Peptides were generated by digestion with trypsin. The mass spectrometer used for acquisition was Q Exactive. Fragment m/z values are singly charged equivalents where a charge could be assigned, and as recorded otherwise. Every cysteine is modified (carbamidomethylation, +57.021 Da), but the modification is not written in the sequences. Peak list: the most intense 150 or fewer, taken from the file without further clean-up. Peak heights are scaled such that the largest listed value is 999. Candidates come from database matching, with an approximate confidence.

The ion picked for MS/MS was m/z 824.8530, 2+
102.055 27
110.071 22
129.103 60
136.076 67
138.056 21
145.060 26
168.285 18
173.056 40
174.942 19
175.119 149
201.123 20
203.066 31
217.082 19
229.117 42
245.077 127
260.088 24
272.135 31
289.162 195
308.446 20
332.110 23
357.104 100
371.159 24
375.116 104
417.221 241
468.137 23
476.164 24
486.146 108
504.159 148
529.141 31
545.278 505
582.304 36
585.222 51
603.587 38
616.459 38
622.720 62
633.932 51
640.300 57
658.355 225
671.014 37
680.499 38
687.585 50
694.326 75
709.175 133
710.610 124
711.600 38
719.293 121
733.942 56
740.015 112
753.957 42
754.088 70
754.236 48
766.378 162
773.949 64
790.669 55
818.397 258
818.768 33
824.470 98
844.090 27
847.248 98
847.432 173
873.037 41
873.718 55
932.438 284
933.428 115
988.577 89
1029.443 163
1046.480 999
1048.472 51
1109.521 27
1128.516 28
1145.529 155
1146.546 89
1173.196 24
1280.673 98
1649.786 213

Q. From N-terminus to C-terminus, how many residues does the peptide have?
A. Length: 14 residues.

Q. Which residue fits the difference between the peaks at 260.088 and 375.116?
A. Gap 115.028: aspartate (D), residue mass 115.027.

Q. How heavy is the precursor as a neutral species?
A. The calculation (m/z − 1.00728) × 2 returns 1647.691 Da.

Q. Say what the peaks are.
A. 175.119 [y1 +R], 289.162 [y2 +N], 417.221 [y3 +Q], 545.278 [y4 +Q], 818.397 [y6 +CI], 932.438 [y7 +N], 1046.480 [y8 +N], 173.056 [b2 +DG], 260.088 [b3 +S], 375.116 [b4 +D], 504.159 [b5 +E], 272.135 [y2-NH3], 1128.516 [y9-NH3], 357.104 [b4-H2O], 486.146 [b5-H2O], 145.060 [a2], 476.164 [a5], 201.123 [EV-CO internal], 203.066 [SD internal], 217.082 [DE-CO internal], 229.117 [EV internal], 245.077 [DE internal], 332.110 [SDE internal], 102.055 [Imm-E]

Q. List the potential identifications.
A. DGSDEVNNCIQQNR (prob. 0.99)

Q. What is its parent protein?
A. Clathrin coat assembly protein, putative (Tb11.02.2410, Q385T8), residues 106 to 119.